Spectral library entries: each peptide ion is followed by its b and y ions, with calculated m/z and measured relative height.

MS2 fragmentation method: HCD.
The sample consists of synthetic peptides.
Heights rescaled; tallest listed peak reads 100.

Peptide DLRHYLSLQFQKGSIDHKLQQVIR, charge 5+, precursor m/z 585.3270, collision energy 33
<pre>
	175.119,67 = y1
	229.118,12 = b2
	229.119,12 = b5+++
	261.643,13 = b4++
	288.203,13 = y2
	343.174,49 = b5++
	385.219,20 = b3
	387.271,9 = y3
	399.716,35 = b6++
	442.787,27 = y7++
	443.233,41 = b7++
	465.269,7 = y12+++
	499.775,17 = b8++
	507.967,7 = y13+++
	511.317,100 = y8++
	515.330,21 = y4
	522.278,98 = b4
	563.804,62 = b9++
	568.830,17 = y9++
	599.676,7 = y15+++
	625.372,11 = y10++
	634.667,9 = b16+++
	637.338,26 = b10++
	642.362,22 = y16+++
	643.389,58 = y5
	668.888,16 = y11++
	680.057,15 = y17+++
	685.342,59 = b5
	697.399,84 = y12++
	701.367,12 = b11++
	709.067,70 = y18+++
	746.762,26 = y19+++
	756.473,77 = y6
	761.447,55 = y13++
	798.426,19 = b6
	825.476,13 = y14++
	884.568,22 = y7
	899.010,16 = y15++
	998.542,12 = b8
	1021.627,9 = y8
	1126.600,9 = b9
</pre>

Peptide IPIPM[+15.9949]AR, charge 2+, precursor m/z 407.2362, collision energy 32
<pre>
	175.119,3 = y1
	211.144,32 = b2
	245.626,14 = y4++
	246.156,1 = y2
	302.168,1 = y5++
	324.228,1 = b3
	350.694,6 = y6++
	393.191,1 = y3
	490.244,100 = y4
	603.328,11 = y5
	700.381,18 = y6
</pre>

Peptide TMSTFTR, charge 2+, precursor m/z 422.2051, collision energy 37
<pre>
	175.119,33 = y1
	233.095,7 = b2
	276.167,8 = y2
	320.127,1 = b3
	423.235,13 = y3
	524.283,18 = y4
	611.315,100 = y5
	742.355,8 = y6
</pre>

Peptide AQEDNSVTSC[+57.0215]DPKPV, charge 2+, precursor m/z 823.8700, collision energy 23
<pre>
	200.103,57 = b2
	215.139,89 = y2
	329.146,19 = b3
	343.234,5 = y3
	440.287,100 = y4
	444.173,12 = b4
	555.314,17 = y5
	558.215,10 = b5
	602.287,1 = y11++
	645.247,14 = b6
	715.344,16 = y6
	716.804,1 = b13++
	724.322,9 = y13++
	744.316,19 = b7
	765.330,1 = b14++
	788.351,5 = y14++
	802.376,50 = y7
	845.364,10 = b8
	903.424,100 = y8
	932.396,3 = b9
	1002.492,30 = y9
	1089.525,25 = y10
	1092.426,3 = b10
	1203.567,17 = y11
	1207.453,38 = b11
	1318.594,27 = y12
	1432.601,15 = b13
	1447.637,42 = y13
</pre>

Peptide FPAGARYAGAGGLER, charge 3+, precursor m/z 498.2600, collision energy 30
<pre>
	175.119,5 = y1
	245.128,5 = b2
	301.666,1 = y6++
	304.162,1 = y2
	316.166,1 = b3
	330.177,1 = y7++
	382.198,1 = b7++
	474.267,1 = y4
	525.278,1 = y10++
	531.289,5 = y5
	560.797,2 = y11++
	589.307,41 = y12++
	602.326,1 = y6
	624.826,100 = y13++
	659.347,4 = y7
	673.352,39 = y14++
	730.384,1 = y8
	893.448,2 = y9
</pre>

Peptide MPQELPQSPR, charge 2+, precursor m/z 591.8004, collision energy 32
<pre>
	175.119,2 = y1
	229.101,6 = b2
	272.172,6 = y2
	292.661,9 = y5++
	349.203,1 = y6++
	357.159,9 = b3
	359.204,6 = y3
	477.754,3 = y8++
	486.202,17 = b4
	487.262,3 = y4
	526.280,73 = y9++
	584.315,100 = y5
	599.286,8 = b5
	697.399,30 = y6
	826.442,38 = y7
	954.500,30 = y8
	1051.553,12 = y9
</pre>